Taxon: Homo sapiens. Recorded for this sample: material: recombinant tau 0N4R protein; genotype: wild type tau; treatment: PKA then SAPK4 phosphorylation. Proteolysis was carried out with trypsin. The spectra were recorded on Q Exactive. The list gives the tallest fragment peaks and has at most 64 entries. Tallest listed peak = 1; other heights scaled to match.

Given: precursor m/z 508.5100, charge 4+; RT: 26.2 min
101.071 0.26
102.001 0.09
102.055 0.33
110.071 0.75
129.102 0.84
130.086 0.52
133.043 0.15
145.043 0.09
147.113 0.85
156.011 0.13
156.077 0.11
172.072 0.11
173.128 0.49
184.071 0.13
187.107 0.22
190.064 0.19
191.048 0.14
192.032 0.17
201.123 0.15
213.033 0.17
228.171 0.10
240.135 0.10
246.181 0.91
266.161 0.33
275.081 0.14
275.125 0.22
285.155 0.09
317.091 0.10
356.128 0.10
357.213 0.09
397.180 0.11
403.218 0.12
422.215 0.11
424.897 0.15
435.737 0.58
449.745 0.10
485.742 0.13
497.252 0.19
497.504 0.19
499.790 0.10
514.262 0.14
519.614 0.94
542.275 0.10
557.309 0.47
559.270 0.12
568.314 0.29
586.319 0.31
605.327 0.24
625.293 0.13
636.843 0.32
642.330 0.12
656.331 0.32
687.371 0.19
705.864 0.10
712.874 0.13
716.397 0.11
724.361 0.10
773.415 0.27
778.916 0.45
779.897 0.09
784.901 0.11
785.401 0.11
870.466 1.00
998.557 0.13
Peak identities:
* 101.071 = Imm-Q
* 102.055 = Imm-E
* 110.071 = Imm-H
* 129.102 = y1-H2O
* 130.086 = y1-NH3
* 133.043 = Imm-C(cam)
* 147.113 = y1
* 172.072 = internal GN
* 173.128 = internal SL-CO
* 190.064 = a1
* 201.123 = internal SL
* 228.171 = y2-H2O
* 246.181 = y2
* 266.161 = internal HK
* 275.081 = b2
* 275.125 = internal HH
* 285.155 = internal LGN
* 357.213 = y3-H2O
* 397.180 = internal PGGGQ
* 403.218 = internal HHK
* 422.215 = internal GNIH
* 424.897 = y12+++
* 435.737 = y9++
* 519.614 = y15+++
* 557.309 = y16+++
* 568.314 = y11++
* 586.319 = y17+++
* 605.327 = y18+++
* 636.843 = y12++
* 716.397 = y7
* 773.415 = y8
* 778.916 = y15++
* 870.466 = y9
* 998.557 = y10
ID: [Carbamidomethyl]-C[Carbamidomethyl]GSLGNIHHKPGGGQVEVK, leaning, 80%